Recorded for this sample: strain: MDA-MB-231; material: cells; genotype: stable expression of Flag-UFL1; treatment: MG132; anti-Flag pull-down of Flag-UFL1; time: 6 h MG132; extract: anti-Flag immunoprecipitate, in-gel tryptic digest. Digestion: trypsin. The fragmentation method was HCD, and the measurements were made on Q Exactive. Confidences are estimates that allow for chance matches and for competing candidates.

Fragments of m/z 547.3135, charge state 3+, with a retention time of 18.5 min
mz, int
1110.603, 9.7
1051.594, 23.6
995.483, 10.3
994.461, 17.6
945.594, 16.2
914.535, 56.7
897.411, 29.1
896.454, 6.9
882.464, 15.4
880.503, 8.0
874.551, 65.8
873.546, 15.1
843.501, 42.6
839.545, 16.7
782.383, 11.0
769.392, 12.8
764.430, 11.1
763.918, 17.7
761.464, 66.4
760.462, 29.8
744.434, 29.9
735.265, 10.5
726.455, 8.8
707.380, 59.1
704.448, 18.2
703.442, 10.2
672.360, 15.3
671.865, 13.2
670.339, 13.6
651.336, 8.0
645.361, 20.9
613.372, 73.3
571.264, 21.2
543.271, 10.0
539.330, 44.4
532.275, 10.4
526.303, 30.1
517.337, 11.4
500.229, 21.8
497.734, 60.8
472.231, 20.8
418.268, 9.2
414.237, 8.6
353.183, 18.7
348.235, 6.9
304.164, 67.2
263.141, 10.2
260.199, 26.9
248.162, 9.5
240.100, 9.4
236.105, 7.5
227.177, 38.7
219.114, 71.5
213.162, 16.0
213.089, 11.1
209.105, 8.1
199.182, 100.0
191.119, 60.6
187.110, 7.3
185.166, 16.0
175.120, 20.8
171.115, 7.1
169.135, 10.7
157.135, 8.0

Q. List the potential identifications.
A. LLAGAYHAVVLLDER - 0.99

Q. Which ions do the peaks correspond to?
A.
199.182  a2
304.164  y2
707.380  y13^2+
914.535  y8
843.501  y7
227.177  b2
526.303  y9^2+
744.434  y6
1051.594  y9
645.361  y5
175.120  y1
763.918  y14^2+
671.865  y12^2+
532.275  y4
Likely co-fragmented peptide: FALGSVVAVTK [z=2] - b2 219.114, y2 248.162, y4 418.268, y5 517.337, y7 703.442, y8 760.462, y9 873.546